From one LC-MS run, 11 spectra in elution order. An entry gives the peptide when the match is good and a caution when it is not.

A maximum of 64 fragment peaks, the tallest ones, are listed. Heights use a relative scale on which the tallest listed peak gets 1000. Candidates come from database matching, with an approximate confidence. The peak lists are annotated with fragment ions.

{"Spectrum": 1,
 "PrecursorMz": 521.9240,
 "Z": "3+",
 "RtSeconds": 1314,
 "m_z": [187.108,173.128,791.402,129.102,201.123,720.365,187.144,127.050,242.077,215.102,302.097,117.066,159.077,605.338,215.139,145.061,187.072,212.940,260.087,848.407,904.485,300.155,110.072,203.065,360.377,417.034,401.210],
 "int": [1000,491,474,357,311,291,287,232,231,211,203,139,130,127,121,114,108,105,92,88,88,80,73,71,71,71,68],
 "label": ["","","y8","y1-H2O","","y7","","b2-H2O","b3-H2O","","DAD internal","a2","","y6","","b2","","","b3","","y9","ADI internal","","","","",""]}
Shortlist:
  GSDADITIADAGSSRK | 90%
Calculated mass: 1562.7536 Da | Matched intensity: 43% | Backbone bonds with an ion: 6 of 15 | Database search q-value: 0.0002 | Precursor neutral mass: 1562.750 Da

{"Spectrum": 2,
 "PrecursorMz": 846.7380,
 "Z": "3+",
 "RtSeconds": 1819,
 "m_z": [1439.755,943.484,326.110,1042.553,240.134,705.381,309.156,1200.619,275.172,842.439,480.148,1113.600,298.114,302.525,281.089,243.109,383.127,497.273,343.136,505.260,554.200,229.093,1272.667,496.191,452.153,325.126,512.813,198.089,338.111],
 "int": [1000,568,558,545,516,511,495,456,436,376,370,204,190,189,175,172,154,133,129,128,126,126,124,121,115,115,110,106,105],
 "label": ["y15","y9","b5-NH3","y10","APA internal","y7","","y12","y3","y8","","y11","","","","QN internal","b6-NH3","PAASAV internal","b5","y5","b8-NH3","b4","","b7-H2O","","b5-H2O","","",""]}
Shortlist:
  GGGGNGNGQNQSAPAASAVTHSITEGAK | 90%
Calculated mass: 2537.1855 Da | Matched intensity: 76% | Backbone bonds with an ion: 11 of 27 | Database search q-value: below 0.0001 | Precursor neutral mass: 2537.192 Da

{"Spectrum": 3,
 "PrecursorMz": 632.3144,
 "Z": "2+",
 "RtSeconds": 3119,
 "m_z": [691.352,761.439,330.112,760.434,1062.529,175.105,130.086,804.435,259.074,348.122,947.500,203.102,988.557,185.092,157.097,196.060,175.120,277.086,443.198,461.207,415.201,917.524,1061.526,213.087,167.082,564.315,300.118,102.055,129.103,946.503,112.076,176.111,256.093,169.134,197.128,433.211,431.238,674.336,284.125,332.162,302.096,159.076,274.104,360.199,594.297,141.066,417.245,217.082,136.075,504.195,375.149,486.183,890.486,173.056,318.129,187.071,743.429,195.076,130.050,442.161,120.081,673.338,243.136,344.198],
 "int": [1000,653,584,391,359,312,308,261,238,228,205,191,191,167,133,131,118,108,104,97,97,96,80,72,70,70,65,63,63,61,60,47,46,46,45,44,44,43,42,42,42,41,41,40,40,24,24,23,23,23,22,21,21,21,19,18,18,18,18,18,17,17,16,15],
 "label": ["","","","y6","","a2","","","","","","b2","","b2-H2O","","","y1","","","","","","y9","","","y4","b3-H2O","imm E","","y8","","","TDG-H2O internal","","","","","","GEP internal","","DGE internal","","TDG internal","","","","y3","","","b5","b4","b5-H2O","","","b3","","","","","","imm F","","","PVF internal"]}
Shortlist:
  TTDGEPVFLER | 99%
Calculated mass: 1262.6143 Da | Matched intensity: 24% | Backbone bonds with an ion: 7 of 10 | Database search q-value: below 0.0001 | Precursor neutral mass: 1262.614 Da
Further peaks fit a co-eluting peptide: EM[Oxidation]ALLPYAGAGR (2+, m/z 632.82): b2 at 277.086, b3 at 348.122, y4 at 360.199, y5 at 431.238, b4 at 461.207, y6 at 594.297, y7 at 691.352, y8 at 804.435, y9 at 917.524, y10 at 988.557

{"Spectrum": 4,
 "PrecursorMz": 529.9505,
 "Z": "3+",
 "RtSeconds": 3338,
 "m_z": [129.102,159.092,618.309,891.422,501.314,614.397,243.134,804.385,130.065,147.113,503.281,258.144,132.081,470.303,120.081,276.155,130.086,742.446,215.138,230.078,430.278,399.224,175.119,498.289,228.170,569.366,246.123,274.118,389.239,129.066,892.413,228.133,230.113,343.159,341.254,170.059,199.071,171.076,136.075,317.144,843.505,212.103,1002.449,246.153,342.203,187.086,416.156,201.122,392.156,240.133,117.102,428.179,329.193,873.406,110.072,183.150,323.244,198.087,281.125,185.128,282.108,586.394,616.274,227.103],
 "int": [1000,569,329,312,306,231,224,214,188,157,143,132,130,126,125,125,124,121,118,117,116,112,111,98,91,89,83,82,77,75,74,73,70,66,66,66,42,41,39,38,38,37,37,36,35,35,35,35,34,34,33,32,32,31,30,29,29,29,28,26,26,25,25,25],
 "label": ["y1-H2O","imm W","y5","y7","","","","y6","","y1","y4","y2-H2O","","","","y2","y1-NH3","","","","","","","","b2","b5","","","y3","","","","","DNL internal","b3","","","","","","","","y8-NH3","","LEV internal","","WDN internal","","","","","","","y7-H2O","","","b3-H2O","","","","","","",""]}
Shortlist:
  VKLEVQSWDNLEK | 99%
Calculated mass: 1586.8304 Da | Matched intensity: 52% | Backbone bonds with an ion: 10 of 12 | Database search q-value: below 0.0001 | Precursor neutral mass: 1586.830 Da

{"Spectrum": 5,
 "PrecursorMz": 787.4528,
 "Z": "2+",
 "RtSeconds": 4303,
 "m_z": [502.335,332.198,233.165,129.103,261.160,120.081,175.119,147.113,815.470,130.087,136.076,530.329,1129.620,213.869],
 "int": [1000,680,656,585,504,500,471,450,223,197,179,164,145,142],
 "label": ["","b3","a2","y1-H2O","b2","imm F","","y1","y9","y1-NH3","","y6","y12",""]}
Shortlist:
  FIALADKVADAAAAVK | 90%
Calculated mass: 1572.8875 Da | Matched intensity: 70% | Backbone bonds with an ion: 6 of 15 | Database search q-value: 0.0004 | Protein match: Translation elongation factor Ts (tsf, A0ACD4B1G6) | Location: 89-104 | Precursor neutral mass: 1572.891 Da

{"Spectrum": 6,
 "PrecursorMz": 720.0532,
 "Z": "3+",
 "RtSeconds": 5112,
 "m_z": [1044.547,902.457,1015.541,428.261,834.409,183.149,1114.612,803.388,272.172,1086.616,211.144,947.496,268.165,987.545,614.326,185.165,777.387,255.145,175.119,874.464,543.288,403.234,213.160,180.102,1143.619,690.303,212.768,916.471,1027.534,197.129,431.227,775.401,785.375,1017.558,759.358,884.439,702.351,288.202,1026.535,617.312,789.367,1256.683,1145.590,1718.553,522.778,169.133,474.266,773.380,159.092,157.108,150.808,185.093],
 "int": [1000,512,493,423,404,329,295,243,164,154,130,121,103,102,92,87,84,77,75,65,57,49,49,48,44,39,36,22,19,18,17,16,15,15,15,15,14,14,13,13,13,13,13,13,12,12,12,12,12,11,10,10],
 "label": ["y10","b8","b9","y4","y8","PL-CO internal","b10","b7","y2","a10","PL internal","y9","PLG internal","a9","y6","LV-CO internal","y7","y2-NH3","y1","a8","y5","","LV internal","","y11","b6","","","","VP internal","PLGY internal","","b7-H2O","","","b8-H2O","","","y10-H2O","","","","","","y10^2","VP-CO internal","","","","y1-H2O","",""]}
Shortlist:
  TDRDTTLVLVPLGYADGVPR | 99%
Calculated mass: 2157.1430 Da | Matched intensity: 93% | Backbone bonds with an ion: 13 of 19 | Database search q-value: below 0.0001 | Precursor neutral mass: 2157.138 Da

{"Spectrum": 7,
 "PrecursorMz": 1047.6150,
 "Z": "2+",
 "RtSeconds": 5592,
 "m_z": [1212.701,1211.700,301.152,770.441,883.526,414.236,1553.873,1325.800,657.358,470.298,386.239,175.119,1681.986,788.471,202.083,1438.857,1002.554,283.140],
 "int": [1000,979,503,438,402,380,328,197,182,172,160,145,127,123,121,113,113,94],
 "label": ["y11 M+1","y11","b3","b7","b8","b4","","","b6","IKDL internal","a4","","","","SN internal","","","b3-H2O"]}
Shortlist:
  VSNIKDLLPIVDKVIQDGK | 90%
Calculated mass: 2093.2096 Da | Matched intensity: 79% | Backbone bonds with an ion: 5 of 18 | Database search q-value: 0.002 | Precursor neutral mass: 2093.215 Da

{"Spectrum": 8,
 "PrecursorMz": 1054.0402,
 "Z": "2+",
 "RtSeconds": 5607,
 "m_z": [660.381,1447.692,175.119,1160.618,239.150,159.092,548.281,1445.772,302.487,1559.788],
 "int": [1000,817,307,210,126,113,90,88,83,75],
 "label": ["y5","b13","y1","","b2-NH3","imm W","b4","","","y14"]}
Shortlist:
  VRYENWVGGLTGDWLVSR | 90%
Calculated mass: 2106.0647 Da | Matched intensity: 87% | Backbone bonds with an ion: 3 of 17 | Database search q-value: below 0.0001 | Protein match: Valine--tRNA ligase (valS, A0AAD3X5E4) | Location: 447-464 | Precursor neutral mass: 2106.066 Da

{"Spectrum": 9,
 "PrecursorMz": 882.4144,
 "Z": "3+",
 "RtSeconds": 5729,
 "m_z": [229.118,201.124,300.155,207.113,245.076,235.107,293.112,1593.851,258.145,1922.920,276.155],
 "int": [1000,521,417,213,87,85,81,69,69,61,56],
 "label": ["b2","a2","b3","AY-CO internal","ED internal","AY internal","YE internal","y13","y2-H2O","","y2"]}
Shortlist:
  VEAYEDETDPFDAFRITEQIEK | 60%
Precursor neutral mass: 2644.221 Da

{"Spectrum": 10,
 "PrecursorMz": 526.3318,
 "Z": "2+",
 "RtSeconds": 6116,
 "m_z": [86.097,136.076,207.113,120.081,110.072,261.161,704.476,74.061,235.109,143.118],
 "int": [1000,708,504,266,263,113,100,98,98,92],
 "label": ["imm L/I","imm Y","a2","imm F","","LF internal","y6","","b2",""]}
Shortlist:
  AYLFLLLAK | 90%
Calculated mass: 1050.6478 Da | Matched intensity: 86% | Backbone bonds with an ion: 2 of 8 | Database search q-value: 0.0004 | Precursor neutral mass: 1050.649 Da

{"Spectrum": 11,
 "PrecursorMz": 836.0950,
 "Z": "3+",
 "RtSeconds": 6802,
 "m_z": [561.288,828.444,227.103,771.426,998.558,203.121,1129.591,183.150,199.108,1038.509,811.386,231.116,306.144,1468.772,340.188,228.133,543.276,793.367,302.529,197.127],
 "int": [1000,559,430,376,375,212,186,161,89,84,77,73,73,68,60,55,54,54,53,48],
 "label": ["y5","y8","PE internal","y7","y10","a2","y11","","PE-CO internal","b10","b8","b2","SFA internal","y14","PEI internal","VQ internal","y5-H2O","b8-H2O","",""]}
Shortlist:
  MVSFAFAGVQPEIMGIGPIPSTEK | 90%
Calculated mass: 2505.2648 Da | Matched intensity: 94% | Backbone bonds with an ion: 8 of 23 | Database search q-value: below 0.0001 | Precursor neutral mass: 2505.263 Da

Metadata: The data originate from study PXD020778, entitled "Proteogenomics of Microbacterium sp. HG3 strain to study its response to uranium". Material from Microbacterium sp. was analysed. Experimental condition: strain: HG3. Proteins were subjected to digestion with trypsin. Mass spectrometer used: Q Exactive HF.